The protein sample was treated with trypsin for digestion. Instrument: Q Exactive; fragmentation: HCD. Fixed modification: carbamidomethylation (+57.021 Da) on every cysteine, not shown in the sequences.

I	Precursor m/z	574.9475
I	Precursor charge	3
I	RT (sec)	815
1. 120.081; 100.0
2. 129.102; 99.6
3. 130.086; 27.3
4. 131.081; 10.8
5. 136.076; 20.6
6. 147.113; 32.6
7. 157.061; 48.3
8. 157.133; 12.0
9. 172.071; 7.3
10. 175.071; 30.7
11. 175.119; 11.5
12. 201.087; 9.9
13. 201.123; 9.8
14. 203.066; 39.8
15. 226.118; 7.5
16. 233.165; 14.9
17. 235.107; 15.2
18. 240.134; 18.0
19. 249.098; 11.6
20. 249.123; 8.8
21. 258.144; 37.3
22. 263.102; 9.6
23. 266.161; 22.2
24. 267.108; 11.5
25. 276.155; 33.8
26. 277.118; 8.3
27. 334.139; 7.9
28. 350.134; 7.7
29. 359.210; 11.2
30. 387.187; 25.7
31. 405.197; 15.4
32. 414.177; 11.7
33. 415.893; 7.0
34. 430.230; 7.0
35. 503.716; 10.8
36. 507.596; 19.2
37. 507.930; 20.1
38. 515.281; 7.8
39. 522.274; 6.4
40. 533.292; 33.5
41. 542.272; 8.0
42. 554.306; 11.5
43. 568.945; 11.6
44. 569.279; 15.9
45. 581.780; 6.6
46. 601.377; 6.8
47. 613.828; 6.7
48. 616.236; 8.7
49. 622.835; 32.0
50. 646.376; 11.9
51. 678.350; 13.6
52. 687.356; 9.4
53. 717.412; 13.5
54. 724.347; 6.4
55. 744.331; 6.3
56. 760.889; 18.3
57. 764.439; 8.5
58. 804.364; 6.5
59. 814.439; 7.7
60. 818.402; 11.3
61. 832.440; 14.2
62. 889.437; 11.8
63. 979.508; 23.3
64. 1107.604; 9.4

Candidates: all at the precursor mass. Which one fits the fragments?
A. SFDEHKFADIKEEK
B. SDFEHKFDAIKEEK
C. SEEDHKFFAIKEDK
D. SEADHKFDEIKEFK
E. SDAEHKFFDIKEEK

B, i.e. SDFEHKFDAIKEEK.

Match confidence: probable
Explained peaks: 147.11 y1 +K, 276.16 y2 +E, 405.20 y3 +E, 533.29 y4 +K, 646.38 y5 +I, 717.41 y6 +A, 359.21 y6 2+, 832.44 y7 +D, 979.51 y8 +F, 1107.60 y9 +K, 554.31 y9 2+, 622.84 y10 2+ +H, 687.36 y11 2+ +E, 760.89 y12 2+ +F, 507.60 y12 3+, 818.40 y13 2+ +D, 203.07 b2 +SD, 350.13 b3 +F, 616.24 b5 +EH, 744.33 b6 +K, 503.72 b8 2+ +FD, 724.35 b12 2+, 129.10 y1-H2O, 130.09 y1-NH3, 258.14 y2-H2O, 387.19 y3-H2O, 515.28 y4-H2O, 613.83 y10-H2O 2+, 678.35 y11-H2O 2+, 175.07 a2, 568.95 precursor-H2O 3+, 569.28 precursor-NH3 3+, 235.11 int. DF-CO, 249.10 int. EH-H2O, 249.12 int. FE-CO, 263.10 int. DF, 266.16 int. HK, 267.11 int. EH, 277.12 int. FE, 334.14 int. FDA, 414.18 int. FEH, 542.27 int. FEHK, 120.08 imm. F, 507.93 y12 3+ isotope